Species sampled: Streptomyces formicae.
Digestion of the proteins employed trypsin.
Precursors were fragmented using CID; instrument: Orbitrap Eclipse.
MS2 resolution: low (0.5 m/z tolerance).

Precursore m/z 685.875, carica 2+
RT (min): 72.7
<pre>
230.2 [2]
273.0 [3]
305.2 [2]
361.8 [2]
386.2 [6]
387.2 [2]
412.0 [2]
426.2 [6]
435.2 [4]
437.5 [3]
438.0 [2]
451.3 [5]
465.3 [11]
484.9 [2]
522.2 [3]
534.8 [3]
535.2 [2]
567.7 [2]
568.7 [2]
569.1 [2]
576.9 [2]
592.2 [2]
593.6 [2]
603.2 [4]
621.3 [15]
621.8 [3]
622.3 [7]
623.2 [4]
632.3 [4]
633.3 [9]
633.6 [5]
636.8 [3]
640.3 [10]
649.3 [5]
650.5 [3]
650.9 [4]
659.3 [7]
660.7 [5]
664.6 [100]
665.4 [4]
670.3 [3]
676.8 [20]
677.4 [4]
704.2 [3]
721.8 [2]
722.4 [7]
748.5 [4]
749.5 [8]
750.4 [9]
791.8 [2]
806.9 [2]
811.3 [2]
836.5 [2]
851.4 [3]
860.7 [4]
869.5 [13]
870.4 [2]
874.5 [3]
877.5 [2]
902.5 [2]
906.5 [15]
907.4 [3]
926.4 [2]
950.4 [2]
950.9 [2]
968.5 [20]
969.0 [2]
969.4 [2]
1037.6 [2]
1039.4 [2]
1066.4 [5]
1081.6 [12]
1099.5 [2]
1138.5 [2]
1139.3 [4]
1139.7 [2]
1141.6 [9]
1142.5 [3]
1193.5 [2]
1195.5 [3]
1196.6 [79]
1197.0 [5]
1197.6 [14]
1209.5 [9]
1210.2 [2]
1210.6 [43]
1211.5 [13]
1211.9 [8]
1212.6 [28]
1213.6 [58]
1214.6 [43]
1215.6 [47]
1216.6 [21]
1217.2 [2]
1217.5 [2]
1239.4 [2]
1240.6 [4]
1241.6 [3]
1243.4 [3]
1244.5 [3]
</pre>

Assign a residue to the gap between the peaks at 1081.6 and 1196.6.
The peaks are 115.0 apart, matching aspartate (D) with residue mass 115.0.

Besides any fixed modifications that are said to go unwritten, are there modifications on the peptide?
Yes, list a TMTpro tag on the N-terminus and carbamidomethylation on C1.

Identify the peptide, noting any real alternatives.
[TMTpro]-C[Carbamidomethyl]GVTFVLDR (confidence 0.99)

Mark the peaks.
y2-NH3 = 273.0, y3-NH3 = 386.2, y3-NH3 isotope = 387.2, b1 = 465.3, b2 = 522.2, b3 = 621.3, y5-NH3 = 632.3, y5 = 649.3, y5 isotope = 650.5, precursor-H2O²⁺ = 676.8, b4 = 722.4, y6 = 750.4, b5-H2O = 851.4, b5 = 869.5, b5 isotope = 870.4, y8 = 906.5, y8 isotope = 907.4, b6 = 968.5, b7 = 1081.6, b8 = 1196.6